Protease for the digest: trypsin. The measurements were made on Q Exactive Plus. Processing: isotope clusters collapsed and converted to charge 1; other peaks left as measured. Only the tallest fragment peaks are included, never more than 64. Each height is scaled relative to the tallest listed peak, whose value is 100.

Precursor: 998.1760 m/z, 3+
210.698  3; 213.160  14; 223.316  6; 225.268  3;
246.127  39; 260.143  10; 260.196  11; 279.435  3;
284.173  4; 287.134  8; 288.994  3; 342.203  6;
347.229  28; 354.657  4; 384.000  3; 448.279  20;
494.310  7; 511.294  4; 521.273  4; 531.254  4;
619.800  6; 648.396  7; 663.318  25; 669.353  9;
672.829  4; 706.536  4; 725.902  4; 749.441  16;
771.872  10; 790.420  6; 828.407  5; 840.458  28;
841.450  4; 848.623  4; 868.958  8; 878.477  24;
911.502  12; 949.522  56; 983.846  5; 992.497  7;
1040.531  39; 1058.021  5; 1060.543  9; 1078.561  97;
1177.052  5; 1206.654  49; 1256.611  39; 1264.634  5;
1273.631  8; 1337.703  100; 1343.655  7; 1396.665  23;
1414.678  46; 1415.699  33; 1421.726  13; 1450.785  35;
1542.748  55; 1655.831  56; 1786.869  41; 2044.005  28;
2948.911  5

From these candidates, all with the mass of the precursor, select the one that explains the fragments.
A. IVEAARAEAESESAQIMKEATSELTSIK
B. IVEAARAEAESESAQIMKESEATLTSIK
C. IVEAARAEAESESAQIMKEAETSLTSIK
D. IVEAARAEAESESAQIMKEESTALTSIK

Answer: C

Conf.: 99%
Matched peaks: y_2 = 260.20; y_3 = 347.23; y_4 = 448.28; y_6 = 648.40; y_7 = 749.44; y_8 = 878.48; y_9 = 949.52; y_10 = 1078.56; y_11 = 1206.65; y_12 = 1337.70; y_12(2+) = 669.35; y_13 = 1450.79; y_13(2+) = 725.90; y_16(2+) = 868.96; b_2 = 213.16; b_3 = 342.20; b_8 = 840.46; b_9 = 911.50; b_10 = 1040.53; b_12 = 1256.61; b_13 = 1343.66; b_14 = 1414.68; b_15 = 1542.75; b_15(2+) = 771.87; b_16 = 1655.83; b_16(2+) = 828.41; b_17 = 1786.87; b_19 = 2044.01; b_20(2+) = 1058.02; y_10-H2O = 1060.54; b_12-H2O(2+) = 619.80; b_13-H2O(2+) = 663.32; b_14-H2O = 1396.67; b_24-NH3(2+) = 1264.63; prec-NH3(3+) = 992.50; MK internal = 260.14; SAQ internal = 287.13